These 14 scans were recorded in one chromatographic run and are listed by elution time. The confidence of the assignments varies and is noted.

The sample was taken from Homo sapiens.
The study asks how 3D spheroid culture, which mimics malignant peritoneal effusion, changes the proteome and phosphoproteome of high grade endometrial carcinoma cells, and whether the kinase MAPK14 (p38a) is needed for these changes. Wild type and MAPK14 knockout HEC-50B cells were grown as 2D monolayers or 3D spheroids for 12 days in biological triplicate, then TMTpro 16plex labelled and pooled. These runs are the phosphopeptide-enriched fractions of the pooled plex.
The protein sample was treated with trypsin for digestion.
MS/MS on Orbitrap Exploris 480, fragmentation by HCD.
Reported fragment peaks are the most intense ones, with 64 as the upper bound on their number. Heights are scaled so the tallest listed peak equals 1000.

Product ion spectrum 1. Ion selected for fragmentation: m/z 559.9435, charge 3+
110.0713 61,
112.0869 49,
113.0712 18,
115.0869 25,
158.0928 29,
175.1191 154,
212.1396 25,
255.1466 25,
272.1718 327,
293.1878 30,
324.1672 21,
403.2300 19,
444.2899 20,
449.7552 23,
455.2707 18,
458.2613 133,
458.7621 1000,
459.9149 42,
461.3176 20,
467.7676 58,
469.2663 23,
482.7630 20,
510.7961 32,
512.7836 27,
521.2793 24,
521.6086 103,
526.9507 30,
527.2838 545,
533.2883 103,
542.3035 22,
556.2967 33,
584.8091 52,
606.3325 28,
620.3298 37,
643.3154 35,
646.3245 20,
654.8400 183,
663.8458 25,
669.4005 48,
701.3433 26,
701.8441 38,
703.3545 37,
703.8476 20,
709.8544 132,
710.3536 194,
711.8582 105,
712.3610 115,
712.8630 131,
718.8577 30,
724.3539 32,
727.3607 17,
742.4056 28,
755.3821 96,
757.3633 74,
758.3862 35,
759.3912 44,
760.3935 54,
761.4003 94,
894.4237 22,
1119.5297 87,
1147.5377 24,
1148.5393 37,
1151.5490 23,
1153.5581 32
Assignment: (+304.21)-RPQHNSSGAS(+79.97)PR, near certain, 99%
Identified fragments:
mz,ion
527.2838,parent-H3PO4+++
272.1718,y2+
654.8400,b10-H3PO4++
175.1191,y1+
1119.5297,y11-H3PO4+
757.3633,y8-H3PO4+
110.0713,Imm-H
584.8091,b8++
112.0869,Imm-R-NH3
669.4005,b3-NH3+
620.3298,b9++
643.3154,y7-H3PO4+
556.2967,b7++
158.0928,y1-NH3+
512.7836,b6++
255.1466,y2-NH3+
469.2663,b5++
894.4237,y9-H3PO4+
461.3176,b1+

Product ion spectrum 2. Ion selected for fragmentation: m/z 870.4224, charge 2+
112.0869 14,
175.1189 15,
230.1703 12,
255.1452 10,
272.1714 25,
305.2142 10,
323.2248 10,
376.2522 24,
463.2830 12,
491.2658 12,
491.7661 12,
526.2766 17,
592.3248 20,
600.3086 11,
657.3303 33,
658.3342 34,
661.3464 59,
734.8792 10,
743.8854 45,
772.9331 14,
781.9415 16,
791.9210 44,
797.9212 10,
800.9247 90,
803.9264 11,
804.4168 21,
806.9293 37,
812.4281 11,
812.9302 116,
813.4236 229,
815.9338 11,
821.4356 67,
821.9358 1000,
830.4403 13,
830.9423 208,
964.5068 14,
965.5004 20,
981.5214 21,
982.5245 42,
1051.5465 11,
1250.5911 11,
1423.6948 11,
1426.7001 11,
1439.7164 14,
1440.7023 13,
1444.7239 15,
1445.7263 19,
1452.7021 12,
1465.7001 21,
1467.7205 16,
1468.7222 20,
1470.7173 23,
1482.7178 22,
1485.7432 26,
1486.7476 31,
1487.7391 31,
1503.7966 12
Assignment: (+304.21)-ASES(+79.97)PARGPSGSPR, near certain, 99%
Identified fragments:
mz,ion
821.4356,parent-H3PO4++
661.3464,b4-H3PO4+
657.3303,y7+
272.1714,y2+
376.2522,b1+
981.5214,y10+
592.3248,b3+
175.1189,y1+
112.0869,Imm-R-NH3
491.7661,y10++ isotope
463.2830,b2+
491.2658,y10++
600.3086,y6+
255.1452,y2-NH3+
305.2142,whole tag

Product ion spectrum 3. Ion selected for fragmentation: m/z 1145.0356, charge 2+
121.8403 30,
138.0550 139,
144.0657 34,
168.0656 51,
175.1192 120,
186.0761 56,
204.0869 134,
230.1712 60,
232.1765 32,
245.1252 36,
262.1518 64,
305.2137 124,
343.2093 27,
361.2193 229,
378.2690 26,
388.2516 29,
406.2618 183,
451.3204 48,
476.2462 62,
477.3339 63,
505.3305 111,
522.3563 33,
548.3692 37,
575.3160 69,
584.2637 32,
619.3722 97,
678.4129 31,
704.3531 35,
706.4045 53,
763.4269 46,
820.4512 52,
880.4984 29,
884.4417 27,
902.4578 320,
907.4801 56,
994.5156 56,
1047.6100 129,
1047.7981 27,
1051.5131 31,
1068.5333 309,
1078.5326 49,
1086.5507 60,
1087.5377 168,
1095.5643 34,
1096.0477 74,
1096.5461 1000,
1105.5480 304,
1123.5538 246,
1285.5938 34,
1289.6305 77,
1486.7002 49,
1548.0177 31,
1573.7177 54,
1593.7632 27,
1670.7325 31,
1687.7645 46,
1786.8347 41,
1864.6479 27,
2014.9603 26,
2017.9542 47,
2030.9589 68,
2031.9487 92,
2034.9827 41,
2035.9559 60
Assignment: (+304.21)-TVNSGGSSEPS(+79.97)PTEVDVSR, near certain, 99%
Identified fragments:
mz,ion
902.4578,y8+
1068.5333,y10-H3PO4+
1105.5480,b9-H2O+
1123.5538,b9+
361.2193,y3+
406.2618,b1+
305.2137,whole tag
175.1192,y1+
505.3305,b2+
619.3722,b3+
1289.6305,b11-H3PO4+
1096.0477,parent-H3PO4++
575.3160,y5+
262.1518,y2+
477.3339,a2+
476.2462,y4+
907.4801,b7+
994.5156,b8+
706.4045,b4+
820.4512,b6+
763.4269,b5+
245.1252,y2-NH3+
704.3531,y6+
1095.5643,a9+
678.4129,a4+
343.2093,y3-H2O+
884.4417,y8-H2O+
378.2690,a1+

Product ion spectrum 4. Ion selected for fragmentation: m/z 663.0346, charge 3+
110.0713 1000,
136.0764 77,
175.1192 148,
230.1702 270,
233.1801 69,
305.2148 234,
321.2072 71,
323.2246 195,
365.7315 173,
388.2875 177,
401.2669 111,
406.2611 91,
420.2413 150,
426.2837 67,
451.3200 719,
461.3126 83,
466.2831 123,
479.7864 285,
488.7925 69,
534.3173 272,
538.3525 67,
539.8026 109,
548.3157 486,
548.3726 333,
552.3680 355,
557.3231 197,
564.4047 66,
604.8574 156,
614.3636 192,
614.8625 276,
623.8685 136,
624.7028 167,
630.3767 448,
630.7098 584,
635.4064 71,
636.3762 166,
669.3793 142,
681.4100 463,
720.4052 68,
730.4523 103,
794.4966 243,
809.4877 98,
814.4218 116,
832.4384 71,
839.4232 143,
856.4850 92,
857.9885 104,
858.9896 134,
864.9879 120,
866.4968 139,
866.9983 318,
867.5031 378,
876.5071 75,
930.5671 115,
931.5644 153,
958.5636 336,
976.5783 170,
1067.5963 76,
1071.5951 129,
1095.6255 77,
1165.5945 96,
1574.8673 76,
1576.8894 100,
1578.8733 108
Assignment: (+304.21)-RSLS(+79.97)VEHLETK(+304.21), toss-up, 55%; or (+304.21)-RS(+79.97)LSVEHLETK(+304.21), toss-up, 45%
Identified fragments, taking the likeliest candidate:
mz,ion
110.0713,Imm-H
451.3200,y1+
630.7098,parent-H3PO4+++ isotope
548.3157,b7-H3PO4++
681.4100,y3+
630.3767,parent-H3PO4+++
552.3680,y2+
958.5636,b6-H3PO4+
479.7864,b6-H3PO4++
794.4966,y4+
305.2148,whole tag
365.7315,b4-H3PO4++
604.8574,b8-H3PO4++
931.5644,y5+
669.3793,b9-H3PO4++
466.2831,y5++
730.4523,b4-H3PO4+
461.3126,b1+
1095.6255,b7-H3PO4+

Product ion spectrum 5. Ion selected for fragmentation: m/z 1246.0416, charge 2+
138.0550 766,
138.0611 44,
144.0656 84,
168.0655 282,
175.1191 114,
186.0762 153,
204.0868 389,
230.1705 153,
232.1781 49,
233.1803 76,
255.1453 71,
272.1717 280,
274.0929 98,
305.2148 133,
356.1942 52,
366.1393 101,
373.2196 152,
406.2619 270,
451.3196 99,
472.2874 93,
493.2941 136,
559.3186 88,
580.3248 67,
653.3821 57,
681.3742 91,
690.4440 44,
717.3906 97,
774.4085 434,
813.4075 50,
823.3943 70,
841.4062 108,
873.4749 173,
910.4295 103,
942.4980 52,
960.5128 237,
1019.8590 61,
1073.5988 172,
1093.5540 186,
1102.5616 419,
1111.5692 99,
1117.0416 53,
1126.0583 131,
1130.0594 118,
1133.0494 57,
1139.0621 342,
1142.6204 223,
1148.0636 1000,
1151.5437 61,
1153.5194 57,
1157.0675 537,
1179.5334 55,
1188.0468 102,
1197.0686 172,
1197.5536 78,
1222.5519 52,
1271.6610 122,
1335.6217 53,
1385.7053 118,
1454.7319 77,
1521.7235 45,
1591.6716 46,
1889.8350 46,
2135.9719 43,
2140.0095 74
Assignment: (+304.21)-TSSTC(+57.02)S(+79.97)NES(+79.97)LSVGGTSVTPR, near certain, 98%
Identified fragments:
mz,ion
774.4085,y8+
272.1717,y2+
406.2619,b1+
960.5128,y10+
1142.6204,y12-H3PO4+
873.4749,y9+
1197.0686,parent-H3PO4++
1073.5988,y11+
373.2196,y3+
493.2941,b2+
305.2148,whole tag
1271.6610,y13-H3PO4+
1385.7053,y14-H3PO4+
175.1191,y1+
841.4062,b5+
910.4295,b6-H3PO4+
717.3906,y7+
472.2874,y4+
681.3742,b4+
559.3186,y5+
255.1453,y2-NH3+
823.3943,b5-H2O+
580.3248,b3+
653.3821,a4+
1153.5194,b8-H3PO4+
356.1942,y3-NH3+
942.4980,y10-H2O+
813.4075,a5+

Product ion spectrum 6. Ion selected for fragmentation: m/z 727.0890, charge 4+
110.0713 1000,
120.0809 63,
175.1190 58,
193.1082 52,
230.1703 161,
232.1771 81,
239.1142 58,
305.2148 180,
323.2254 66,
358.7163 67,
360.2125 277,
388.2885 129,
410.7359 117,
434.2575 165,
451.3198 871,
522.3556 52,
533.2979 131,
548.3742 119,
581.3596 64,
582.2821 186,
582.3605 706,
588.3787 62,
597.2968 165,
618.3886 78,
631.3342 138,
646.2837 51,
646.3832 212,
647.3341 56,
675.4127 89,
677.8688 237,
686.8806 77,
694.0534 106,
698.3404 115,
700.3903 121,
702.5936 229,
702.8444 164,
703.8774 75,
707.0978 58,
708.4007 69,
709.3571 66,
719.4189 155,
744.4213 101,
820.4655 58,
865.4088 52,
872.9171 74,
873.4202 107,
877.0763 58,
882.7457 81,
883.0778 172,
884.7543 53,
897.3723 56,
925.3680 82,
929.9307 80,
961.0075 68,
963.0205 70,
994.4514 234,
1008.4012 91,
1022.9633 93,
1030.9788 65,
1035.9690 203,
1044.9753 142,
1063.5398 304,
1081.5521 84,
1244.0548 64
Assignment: (+304.21)-EQS(+79.97)IFGDHRDEEEETHMK(+304.21), near certain, 99%
Identified fragments:
mz,ion
110.0713,Imm-H
451.3198,y1+
582.3605,y2+
1063.5398,b7-H3PO4+
360.2125,y3++
994.4514,b14-H3PO4++
702.5936,parent-H3PO4++++
582.2821,y11+++
305.2148,whole tag
434.2575,b1+
702.8444,parent-H3PO4++++ isotope
719.4189,y3+
1044.9753,b15-H3PO4++
631.3342,b3-H3PO4+
410.7359,y4++
873.4202,y11++ isotope
744.4213,b4-H3PO4+
929.9307,b13-H3PO4++
872.9171,y11++
120.0809,Imm-F
239.1142,int(TH)
820.4655,y4+
865.4088,b12-H3PO4++

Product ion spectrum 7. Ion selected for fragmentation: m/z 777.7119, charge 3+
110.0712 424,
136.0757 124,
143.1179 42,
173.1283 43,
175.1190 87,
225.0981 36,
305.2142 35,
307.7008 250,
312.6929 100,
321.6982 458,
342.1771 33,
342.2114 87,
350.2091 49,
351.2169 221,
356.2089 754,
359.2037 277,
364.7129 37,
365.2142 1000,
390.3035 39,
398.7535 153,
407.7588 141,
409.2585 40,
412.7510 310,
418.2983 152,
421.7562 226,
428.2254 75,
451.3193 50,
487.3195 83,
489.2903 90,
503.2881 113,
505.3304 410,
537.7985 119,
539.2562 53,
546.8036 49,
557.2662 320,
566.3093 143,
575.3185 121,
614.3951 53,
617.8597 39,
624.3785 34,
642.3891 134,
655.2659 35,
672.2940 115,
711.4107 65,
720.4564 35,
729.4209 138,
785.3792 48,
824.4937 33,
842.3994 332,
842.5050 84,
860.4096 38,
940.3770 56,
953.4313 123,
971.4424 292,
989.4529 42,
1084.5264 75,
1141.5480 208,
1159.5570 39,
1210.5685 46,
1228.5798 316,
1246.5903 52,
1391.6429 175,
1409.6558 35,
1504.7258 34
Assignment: (+304.21)-ISHSLYSGIEGLDES(+79.97)PSR, near certain, 99%
Identified fragments:
mz,ion
365.2142,b4++
356.2089,b4-H2O++
321.6982,b3++
110.0712,Imm-H
505.3304,b2+
842.3994,y8-H3PO4+
557.2662,y5-H3PO4+
1228.5798,y12-H3PO4+
412.7510,b5-H2O++
971.4424,y9-H3PO4+
359.2037,y3+
421.7562,b5++
1141.5480,y11-H3PO4+
1391.6429,y13-H3PO4+
418.2983,b1+
566.3093,b8-H2O++
729.4209,b4+
642.3891,b3+
136.0757,Imm-Y
575.3185,b8++
537.7985,b7-H2O++
672.2940,y6-H3PO4+
503.2881,b6++
312.6929,b3-H2O++
175.1190,y1+
842.5050,b5+
487.3195,b2-H2O+
428.2254,y4-H3PO4+
1084.5264,y10-H3PO4+
711.4107,b4-H2O+
940.3770,y8+
614.3951,a3+
546.8036,b7++
785.3792,y7-H3PO4+
390.3035,a1+
225.0981,int(SH)
305.2142,whole tag
655.2659,y12-NH3++
624.3785,b3-H2O+
1504.7258,y14-H3PO4+
824.4937,b5-H2O+
342.1771,y3-NH3+

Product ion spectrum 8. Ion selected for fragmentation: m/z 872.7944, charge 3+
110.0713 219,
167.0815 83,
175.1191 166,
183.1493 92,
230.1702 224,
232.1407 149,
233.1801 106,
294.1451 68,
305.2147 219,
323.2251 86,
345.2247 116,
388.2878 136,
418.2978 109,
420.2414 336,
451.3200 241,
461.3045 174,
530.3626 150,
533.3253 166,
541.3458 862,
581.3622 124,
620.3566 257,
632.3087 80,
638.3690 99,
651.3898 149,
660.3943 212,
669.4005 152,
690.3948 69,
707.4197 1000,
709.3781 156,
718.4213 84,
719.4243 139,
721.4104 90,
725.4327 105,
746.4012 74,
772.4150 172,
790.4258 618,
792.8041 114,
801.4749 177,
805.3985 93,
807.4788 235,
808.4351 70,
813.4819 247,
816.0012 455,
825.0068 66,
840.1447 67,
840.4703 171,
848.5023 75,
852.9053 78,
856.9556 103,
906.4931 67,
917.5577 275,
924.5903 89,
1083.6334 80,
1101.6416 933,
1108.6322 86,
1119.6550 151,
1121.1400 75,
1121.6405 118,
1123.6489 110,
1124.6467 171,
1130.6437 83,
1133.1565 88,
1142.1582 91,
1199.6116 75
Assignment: (+304.21)-DLSTS(+79.97)PK(+304.21)PSPIPS(+79.97)PVLGR, near certain, 98%
Identified fragments:
mz,ion
707.4197,y7-H3PO4+
1101.6416,y11-H3PO4+
541.3458,y5+
790.4258,b5-H3PO4+
816.0012,y13-H3PO4++
420.2414,b1+
917.5577,y9-H3PO4+
620.3566,b3+
305.2147,whole tag
660.3943,b7-H3PO4++
175.1191,y1+
533.3253,b2+
709.3781,b7++
530.3626,int(PK(+304.21))
232.1407,y2+
345.2247,y3+
805.3985,y7+
721.4104,b4+
924.5903,int(PK(+304.21)PSPI)
1199.6116,y11+
906.4931,b11++

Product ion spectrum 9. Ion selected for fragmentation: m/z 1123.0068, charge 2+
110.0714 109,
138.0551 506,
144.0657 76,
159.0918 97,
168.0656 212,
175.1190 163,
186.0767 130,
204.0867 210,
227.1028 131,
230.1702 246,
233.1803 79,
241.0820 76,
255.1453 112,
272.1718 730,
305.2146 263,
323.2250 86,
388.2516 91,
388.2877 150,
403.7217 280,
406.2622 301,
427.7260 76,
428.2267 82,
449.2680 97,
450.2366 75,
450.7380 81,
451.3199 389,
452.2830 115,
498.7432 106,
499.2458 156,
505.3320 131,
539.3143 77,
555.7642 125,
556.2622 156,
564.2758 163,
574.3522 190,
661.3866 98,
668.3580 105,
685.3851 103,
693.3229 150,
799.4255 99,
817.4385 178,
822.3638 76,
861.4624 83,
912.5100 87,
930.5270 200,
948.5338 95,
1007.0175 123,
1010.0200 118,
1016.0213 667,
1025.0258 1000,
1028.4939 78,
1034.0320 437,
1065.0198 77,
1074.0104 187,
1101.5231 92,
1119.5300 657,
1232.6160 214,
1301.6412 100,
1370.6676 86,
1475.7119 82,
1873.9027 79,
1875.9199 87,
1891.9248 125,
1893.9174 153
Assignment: (+304.21)-TVS(+79.97)SSS(+79.97)LPSLEEYEPR, very likely, 85%; or (+304.21)-TVS(+79.97)SS(+79.97)SLPSLEEYEPR, long shot, 10%
Identified fragments, taking the likeliest candidate:
mz,ion
272.1718,y2+
1119.5300,y9+
406.2622,b1+
305.2146,whole tag
1232.6160,y10+
574.3522,b3-H3PO4+
1074.0104,parent-H3PO4++
175.1190,y1+
564.2758,y4+
556.2622,int(PSLEE)
693.3229,y5+
505.3320,b2+
255.1453,y2-NH3+
1301.6412,y11-H3PO4+
661.3866,b4-H3PO4+
1101.5231,y9-H2O+
1475.7119,y13-H3PO4+
1028.4939,b7-H3PO4+
822.3638,y6+

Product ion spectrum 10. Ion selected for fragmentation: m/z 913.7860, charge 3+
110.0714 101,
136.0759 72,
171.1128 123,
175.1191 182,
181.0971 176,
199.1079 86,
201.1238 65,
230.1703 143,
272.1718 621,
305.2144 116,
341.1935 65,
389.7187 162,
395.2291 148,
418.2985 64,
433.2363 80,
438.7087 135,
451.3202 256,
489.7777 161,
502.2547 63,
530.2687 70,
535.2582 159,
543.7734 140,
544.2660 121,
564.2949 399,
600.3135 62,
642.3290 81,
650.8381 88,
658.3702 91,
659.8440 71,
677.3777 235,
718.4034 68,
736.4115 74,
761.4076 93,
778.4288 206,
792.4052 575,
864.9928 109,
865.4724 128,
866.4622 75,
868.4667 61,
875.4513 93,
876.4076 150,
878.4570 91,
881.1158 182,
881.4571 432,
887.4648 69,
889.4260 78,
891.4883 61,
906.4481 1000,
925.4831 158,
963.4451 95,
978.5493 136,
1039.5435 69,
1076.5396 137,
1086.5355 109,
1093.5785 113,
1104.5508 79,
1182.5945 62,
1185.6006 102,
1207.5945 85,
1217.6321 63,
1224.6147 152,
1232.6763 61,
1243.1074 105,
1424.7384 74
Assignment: (+304.21)-GSDIDNPTLTVMDISPPSRS(+79.97)PR, very likely, 95%
Identified fragments:
mz,ion
906.4481,b6+
272.1718,y2+
792.4052,b5+
881.4571,parent-H3PO4+++ isotope
564.2949,b3+
677.3777,b4+
778.4288,y7-H3PO4+
881.1158,parent-H3PO4+++
175.1191,y1+
181.0971,int(PT-H2O)
389.7187,y7-H3PO4++
489.7777,y9-H3PO4++
925.4831,y17-H3PO4++
1224.6147,y11-H3PO4+
876.4076,y7+
395.2291,int(ISPP)
978.5493,y9-H3PO4+
438.7087,y7++
865.4724,y8-H3PO4+
171.1128,int(PT-CO)
305.2144,whole tag
1093.5785,y10-H3PO4+
1086.5355,b8-H2O+
1185.6006,b20-H3PO4++
963.4451,y8+
878.4570,a6+
199.1079,int(PT)
433.2363,y8-H3PO4++
1104.5508,b8+
889.4260,b6-NH3+
1424.7384,y13-H3PO4+
1039.5435,y19-H3PO4++
341.1935,y3-H3PO4+
201.1238,int(TV)
1217.6321,b9+
868.4667,y16-H3PO4++

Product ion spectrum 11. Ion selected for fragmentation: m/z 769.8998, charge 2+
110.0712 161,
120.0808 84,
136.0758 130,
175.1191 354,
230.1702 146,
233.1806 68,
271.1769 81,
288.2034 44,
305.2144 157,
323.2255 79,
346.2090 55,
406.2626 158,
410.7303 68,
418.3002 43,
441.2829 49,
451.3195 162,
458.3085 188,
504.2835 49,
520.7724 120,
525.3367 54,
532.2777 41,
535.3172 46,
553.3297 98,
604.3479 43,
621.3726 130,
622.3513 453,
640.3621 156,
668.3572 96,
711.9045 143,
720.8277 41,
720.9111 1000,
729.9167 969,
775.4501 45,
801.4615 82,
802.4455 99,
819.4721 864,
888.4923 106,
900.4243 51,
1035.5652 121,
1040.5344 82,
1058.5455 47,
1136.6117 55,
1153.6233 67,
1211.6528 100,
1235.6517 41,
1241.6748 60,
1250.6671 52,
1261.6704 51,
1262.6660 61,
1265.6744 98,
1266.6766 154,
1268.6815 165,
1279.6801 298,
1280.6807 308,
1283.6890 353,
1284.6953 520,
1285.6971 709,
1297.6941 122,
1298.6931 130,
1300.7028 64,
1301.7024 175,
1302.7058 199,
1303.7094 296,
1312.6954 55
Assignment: (+304.21)-TFS(+79.97)PTYGLLR, near certain, 99%
Identified fragments:
mz,ion
720.9111,parent-H3PO4++
819.4721,y7+
622.3513,b3-H3PO4+
175.1191,y1+
458.3085,y4+
406.2626,b1+
305.2144,whole tag
136.0758,Imm-Y
621.3726,y5+
1035.5652,y9-H3PO4+
888.4923,y8-H3PO4+
802.4455,y7-NH3+
553.3297,b2+
120.0808,Imm-F
801.4615,y7-H2O+
1040.5344,b7-H3PO4+
271.1769,y2-NH3+
1153.6233,b8-H3PO4+
525.3367,a2+
900.4243,b5-H2O+
441.2829,y4-NH3+
535.3172,b2-H2O+
288.2034,y2+
604.3479,y5-NH3+
532.2777,int(PTYGL)

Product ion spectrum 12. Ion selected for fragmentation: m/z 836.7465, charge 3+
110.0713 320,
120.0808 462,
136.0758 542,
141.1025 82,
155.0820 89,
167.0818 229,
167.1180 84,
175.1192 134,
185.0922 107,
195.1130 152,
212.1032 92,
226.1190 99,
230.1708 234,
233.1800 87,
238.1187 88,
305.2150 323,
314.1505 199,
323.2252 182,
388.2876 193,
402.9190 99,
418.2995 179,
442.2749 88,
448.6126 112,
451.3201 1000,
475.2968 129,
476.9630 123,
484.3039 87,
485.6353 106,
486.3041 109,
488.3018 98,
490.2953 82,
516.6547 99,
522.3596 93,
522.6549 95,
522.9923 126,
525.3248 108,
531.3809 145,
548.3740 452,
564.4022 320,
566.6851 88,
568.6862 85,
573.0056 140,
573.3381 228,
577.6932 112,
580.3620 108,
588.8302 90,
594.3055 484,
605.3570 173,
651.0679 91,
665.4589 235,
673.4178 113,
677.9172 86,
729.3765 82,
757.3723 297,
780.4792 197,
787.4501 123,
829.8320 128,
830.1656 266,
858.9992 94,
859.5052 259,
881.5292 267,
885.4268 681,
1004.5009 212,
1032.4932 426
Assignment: (+304.21)-SSDYQFPSS(+79.97)PFTDTLK(+304.21), very likely, 85%; or (+304.21)-SSDYQFPS(+79.97)SPFTDTLK(+304.21), long shot, 15%
Identified fragments, taking the likeliest candidate:
mz,ion
451.3201,y1+
885.4268,b5+
136.0758,Imm-Y
594.3055,b3+
120.0808,Imm-F
1032.4932,b6+
305.2150,whole tag
564.4022,y2+
757.3723,b4+
881.5292,y5+
665.4589,y3+
1004.5009,a6+
780.4792,y4+
729.3765,a4+

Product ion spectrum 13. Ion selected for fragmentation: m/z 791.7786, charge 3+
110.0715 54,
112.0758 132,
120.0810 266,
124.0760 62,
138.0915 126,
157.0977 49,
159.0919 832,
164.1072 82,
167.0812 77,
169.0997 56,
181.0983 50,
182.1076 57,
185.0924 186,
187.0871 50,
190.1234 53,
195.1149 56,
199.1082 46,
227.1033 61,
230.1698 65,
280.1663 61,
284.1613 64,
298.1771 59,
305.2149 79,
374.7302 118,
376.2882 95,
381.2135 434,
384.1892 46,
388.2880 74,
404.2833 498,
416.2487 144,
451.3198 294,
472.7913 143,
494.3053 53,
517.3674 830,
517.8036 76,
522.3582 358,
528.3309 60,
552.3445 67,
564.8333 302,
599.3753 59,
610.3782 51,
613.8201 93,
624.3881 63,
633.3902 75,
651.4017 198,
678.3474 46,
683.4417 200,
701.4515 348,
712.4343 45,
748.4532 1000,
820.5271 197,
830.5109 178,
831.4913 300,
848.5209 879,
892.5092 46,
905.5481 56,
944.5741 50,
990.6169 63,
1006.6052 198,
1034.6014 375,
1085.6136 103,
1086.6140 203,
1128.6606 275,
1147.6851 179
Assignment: (+304.21)-VLPSFWIPSLT(+79.97)PEAK(+304.21), near certain, 99%
Identified fragments:
mz,ion
748.4532,y4+
848.5209,b5+
159.0919,Imm-W
517.3674,b2+
404.2833,b1+
1034.6014,b6+
522.3582,y2+
701.4515,b4+
564.8333,y8-H3PO4++
831.4913,y5-H3PO4+
451.3198,y1+
1128.6606,y8-H3PO4+
120.0810,Imm-F
683.4417,b4-H2O+
1006.6052,a6+
651.4017,y3+
820.5271,a5+
185.0924,int(PS)
1147.6851,b7+
830.5109,b5-H2O+
416.2487,y5-H3PO4++
472.7913,y6-H3PO4++
374.7302,y4++
376.2882,a1+
613.8201,y8++
305.2149,whole tag
167.0812,int(PS-H2O)
633.3902,y3-H2O+
280.1663,int(LPS-H2O)
227.1033,int(PE)
298.1771,int(LPS)
944.5741,y6-H3PO4+
157.0977,int(PS-CO)
199.1082,int(PE-CO)

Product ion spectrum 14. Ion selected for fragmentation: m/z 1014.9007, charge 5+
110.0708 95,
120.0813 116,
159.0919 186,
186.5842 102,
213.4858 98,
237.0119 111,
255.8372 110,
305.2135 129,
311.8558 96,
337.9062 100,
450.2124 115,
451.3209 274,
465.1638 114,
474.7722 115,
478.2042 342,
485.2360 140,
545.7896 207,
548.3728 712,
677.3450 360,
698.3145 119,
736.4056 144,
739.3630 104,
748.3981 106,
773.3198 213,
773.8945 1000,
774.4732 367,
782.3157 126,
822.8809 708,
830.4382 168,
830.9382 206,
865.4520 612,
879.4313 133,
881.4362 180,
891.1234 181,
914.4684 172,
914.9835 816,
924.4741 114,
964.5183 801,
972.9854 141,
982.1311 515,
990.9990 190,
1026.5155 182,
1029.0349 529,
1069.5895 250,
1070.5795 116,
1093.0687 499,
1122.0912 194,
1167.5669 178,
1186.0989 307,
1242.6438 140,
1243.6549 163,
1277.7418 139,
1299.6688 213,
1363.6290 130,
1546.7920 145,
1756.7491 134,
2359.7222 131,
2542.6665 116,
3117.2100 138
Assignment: (+304.21)-EQDGFTGK(+304.21)EEVVEQGELNATEEVWIPGEGHPES(+79.97)PEPK(+304.21), very likely, 90%
Identified fragments:
mz,ion
773.8945,y12-H3PO4++
914.9835,b11++
964.5183,b12++
548.3728,y2+
822.8809,y12++
865.4520,b10++
1029.0349,b13++
1093.0687,b14++
774.4732,y4+
677.3450,b3+
478.2042,int(PGEGH)
1186.0989,b16++
451.3209,y1+
1069.5895,y7-H3PO4+
1299.6688,b18++
830.9382,y13-H3PO4++ isotope
159.0919,Imm-W
881.4362,b5+
1167.5669,y7+
830.4382,y13-H3PO4++
1546.7920,y12-H3PO4+
736.4056,b8++
1242.6438,b17++
879.4313,y13++
305.2135,whole tag
120.0813,Imm-F
110.0708,Imm-H